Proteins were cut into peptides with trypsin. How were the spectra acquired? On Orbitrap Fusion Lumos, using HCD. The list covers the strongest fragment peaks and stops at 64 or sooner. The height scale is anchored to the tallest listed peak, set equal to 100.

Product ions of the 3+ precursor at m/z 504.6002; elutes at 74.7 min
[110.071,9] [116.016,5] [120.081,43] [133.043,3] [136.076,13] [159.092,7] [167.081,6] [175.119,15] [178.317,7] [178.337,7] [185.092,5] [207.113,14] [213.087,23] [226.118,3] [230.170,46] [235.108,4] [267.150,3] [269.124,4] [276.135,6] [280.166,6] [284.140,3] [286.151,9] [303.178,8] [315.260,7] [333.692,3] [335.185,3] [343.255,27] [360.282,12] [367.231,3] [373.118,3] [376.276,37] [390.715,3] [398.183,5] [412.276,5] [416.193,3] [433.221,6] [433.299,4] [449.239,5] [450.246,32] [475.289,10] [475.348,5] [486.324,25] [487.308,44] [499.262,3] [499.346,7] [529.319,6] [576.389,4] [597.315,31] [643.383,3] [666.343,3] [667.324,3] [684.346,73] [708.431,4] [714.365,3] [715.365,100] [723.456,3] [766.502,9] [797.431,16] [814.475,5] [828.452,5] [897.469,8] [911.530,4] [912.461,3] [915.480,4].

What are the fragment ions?
715.365 -> b4 | 684.346 -> y5 | 230.170 -> tag ion | 120.081 -> immonium F | 450.246 -> y3 | 597.315 -> y4 | 343.255 -> b1 | 213.087 -> int PD | 797.431 -> y6 | 175.119 -> y1 | 207.113 -> int SF-CO | 475.289 -> a2 | 286.151 -> y2-NH3 | 303.178 -> y2 | 897.469 -> b6-H2O | 315.260 -> a1 | 276.135 -> int FQ | 433.221 -> y3-NH3 | 185.092 -> int PD-CO | 828.452 -> b5 | 915.480 -> b6 | 235.108 -> int SF | 666.343 -> y5-H2O | 373.118 -> int C(cam)PD | 912.461 -> y7 | 133.043 -> immonium C(cam) | 667.324 -> y5-NH3

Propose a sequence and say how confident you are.
- (tmt)-LC(cam)PDISFFQR (confidence 99%)

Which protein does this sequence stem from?
TBC1 domain family member 13 (TBC1D13, Q9NVG8), residues 130 to 139.

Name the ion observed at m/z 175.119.
For m/z 175.119, the assignment is y1: the last residue (R), charge 1+.

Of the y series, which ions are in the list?
y1, y2, y3, y4, y5, y6 and y7.

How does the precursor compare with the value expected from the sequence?
That is an error of -1.2 ppm, since the calculated m/z is 504.6008.